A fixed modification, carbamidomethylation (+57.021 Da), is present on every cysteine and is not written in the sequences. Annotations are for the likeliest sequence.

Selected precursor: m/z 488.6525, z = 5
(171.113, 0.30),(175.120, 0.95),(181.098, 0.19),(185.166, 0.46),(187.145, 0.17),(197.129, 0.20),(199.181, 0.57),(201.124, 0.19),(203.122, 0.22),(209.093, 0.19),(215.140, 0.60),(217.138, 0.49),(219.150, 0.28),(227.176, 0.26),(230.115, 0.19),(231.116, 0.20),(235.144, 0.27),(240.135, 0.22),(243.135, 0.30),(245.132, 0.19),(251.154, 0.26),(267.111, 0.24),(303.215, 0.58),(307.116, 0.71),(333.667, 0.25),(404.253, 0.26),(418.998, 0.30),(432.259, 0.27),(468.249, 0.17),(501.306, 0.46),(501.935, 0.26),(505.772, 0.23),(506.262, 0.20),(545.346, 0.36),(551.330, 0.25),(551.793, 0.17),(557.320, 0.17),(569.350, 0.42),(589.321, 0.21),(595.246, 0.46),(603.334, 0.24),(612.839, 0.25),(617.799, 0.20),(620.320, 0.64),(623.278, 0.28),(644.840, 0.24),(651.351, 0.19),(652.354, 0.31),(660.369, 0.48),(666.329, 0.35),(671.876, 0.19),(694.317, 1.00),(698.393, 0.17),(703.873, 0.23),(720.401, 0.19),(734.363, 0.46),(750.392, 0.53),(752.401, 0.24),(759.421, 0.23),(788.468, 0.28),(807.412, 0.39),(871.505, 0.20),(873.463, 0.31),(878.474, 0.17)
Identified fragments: 175.120 = y1 +R | 303.215 = y2 +K | 432.259 = y3 +E | 545.346 = y4 +I | 660.369 = y5 +D | 788.468 = y6 +K | 468.249 = y7²⁺ +M[Oxidation] | 589.321 = y9²⁺ +EL | 703.873 = y11²⁺ +TQ | 752.401 = y12²⁺ +P | 501.935 = y12³⁺ | 873.463 = y14²⁺ +IE | 595.246 = b6 | 694.317 = b7 +V | 807.412 = b8 +I | 871.505 = y7-CH4SO | 557.320 = y9-CH4SO²⁺ | 644.840 = y10-NH3²⁺ | 671.876 = y11-CH4SO²⁺ | 720.401 = y12-CH4SO²⁺
Best match: AAEHEGVIEPTQELM[Oxidation]KDIEKR (prob. 0.99)
Mods: oxidation on M15
Bond coverage: 13 of 20
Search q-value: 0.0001
Observed mass: 2438.226 Da

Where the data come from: Species listed for the study: Candidatus Kuenenia stuttgartensis and Candidatus Brocadia sapporoensis. The sample: material: enrichment culture biomass. The enzyme used for digestion was trypsin. Setup: Q Exactive, HCD.